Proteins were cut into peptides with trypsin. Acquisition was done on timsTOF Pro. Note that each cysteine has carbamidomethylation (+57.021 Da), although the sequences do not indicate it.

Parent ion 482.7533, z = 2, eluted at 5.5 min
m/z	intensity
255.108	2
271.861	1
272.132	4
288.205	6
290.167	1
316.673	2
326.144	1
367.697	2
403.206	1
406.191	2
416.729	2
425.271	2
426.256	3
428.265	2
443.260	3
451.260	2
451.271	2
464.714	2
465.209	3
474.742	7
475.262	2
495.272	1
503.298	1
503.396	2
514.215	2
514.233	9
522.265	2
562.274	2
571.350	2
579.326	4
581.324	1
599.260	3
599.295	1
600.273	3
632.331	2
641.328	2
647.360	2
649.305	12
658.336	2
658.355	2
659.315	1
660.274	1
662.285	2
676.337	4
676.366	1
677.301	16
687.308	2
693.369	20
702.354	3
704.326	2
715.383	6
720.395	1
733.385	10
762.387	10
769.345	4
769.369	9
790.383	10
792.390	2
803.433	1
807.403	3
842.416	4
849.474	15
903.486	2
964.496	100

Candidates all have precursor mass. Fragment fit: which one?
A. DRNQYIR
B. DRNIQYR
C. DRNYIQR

(A)

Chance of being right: 99%
Marked peaks: 255.108 [b2-NH3], 272.132 [b2], 288.205 [y2], 290.167 [y4^2], 416.729 [y6-NH3^2], 451.271 [y3], 514.233 [b4], 562.274 [internal RNQY], 579.326 [y4], 649.305 [a5], 660.274 [b5-NH3], 676.337 [y5-NH3], 677.301 [b5], 693.369 [y5], 762.387 [a6], 790.383 [b6], 849.474 [y6], 964.496 [p]